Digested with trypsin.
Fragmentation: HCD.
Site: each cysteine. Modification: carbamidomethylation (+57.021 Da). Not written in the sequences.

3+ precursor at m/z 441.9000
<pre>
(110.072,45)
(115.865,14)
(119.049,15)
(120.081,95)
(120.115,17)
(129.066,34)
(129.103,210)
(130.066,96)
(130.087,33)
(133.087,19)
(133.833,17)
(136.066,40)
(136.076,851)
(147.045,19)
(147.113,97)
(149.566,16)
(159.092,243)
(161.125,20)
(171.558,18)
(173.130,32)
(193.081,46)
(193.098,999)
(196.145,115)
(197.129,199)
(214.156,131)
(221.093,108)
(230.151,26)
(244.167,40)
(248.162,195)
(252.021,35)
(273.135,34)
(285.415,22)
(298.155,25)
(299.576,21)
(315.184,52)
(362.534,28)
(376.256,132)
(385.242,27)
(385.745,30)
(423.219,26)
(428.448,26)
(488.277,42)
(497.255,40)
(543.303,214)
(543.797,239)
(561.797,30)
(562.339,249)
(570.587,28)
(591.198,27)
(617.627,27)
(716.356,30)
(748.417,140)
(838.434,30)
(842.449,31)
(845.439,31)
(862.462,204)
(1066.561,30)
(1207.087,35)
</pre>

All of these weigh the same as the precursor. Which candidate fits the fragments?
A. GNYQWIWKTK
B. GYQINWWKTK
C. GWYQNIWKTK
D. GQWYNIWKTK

B. b and y ions with a match: 4 for A, 8 for B, 4 for C and 4 for D.

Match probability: 99%
Labelled peaks:
y1-H2O	129.10
y1-NH3	130.09
imm(Y)	136.08
y1	147.11
imm(W)	159.09
a2	193.10
b2	221.09
y2-H2O	230.15
y2	248.16
int(WK)	315.18
y3	376.26
y6-NH3^2	423.22
y7^2	488.28
y8-H2O^2	543.30
y8-NH3^2	543.80
y4	562.34
y5	748.42
y6-NH3	845.44
y6	862.46